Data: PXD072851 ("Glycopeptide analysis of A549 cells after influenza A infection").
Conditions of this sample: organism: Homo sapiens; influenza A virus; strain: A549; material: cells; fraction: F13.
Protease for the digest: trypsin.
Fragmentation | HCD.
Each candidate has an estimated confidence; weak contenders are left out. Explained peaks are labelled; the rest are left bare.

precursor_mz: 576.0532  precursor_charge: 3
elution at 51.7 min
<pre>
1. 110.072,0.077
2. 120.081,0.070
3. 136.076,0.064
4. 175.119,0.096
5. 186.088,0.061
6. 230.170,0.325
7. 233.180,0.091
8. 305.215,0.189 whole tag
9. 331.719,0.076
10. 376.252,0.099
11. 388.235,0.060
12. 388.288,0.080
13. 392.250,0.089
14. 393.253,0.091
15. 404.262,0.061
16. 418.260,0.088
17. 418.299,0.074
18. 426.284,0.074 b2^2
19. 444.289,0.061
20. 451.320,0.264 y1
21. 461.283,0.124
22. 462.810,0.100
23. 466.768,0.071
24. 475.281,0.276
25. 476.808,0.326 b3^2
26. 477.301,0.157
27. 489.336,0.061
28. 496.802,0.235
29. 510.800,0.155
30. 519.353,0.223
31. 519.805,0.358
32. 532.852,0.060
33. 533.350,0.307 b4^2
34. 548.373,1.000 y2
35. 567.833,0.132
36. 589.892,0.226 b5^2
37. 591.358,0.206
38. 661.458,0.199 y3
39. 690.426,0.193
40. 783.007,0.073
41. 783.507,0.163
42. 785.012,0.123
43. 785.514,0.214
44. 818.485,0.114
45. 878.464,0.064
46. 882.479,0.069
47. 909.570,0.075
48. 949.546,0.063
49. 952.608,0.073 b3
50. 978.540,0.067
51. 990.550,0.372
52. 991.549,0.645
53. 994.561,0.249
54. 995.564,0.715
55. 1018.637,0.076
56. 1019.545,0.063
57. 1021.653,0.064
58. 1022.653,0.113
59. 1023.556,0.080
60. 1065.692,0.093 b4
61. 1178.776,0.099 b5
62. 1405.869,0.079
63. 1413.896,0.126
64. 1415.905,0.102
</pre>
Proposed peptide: [TMTpro]-K[TMTpro]NTILPK[TMTpro]
Estimated probability: 0.99
Formula: C61[13C]21H143N13[15N]6O19 | Calculated mass: 1725.1334 Da | Precursor mass error: +2.5 ppm | Share of listed intensity explained: 27% | Bonds covered: 5 of 6 | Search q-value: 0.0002 | Measured neutral mass: 1725.138 Da | Residues whose order the peaks leave open: K1-N2